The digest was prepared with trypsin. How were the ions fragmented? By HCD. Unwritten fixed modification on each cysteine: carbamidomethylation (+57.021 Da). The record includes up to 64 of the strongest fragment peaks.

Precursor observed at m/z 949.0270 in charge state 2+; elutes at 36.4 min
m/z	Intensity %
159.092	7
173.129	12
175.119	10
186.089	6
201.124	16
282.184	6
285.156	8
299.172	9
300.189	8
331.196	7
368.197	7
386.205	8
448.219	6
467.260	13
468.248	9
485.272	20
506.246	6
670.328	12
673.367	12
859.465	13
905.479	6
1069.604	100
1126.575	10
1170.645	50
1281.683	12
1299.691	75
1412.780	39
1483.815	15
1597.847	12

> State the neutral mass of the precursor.
(m/z − 1.00728) × 2 = 1896.039 Da.

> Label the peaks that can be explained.
y1 (175.119); y6 (673.367); y8 (859.465); y10 (1069.604); y11 (1170.645); y12 (1299.691); y13 (1412.780); y14 (1483.815); y15 (1597.847); b2 (201.124); b3 (300.189); b5 (485.272); y12-18 (1281.683); b3-18 (282.184); b5-18 (467.260); b5-17 (468.248); a2 (173.129); internal NA (186.089); internal VNA (285.156); internal NAI (299.172)

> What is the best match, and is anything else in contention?
1) SLVNAIETPISVQEAVAR (99%)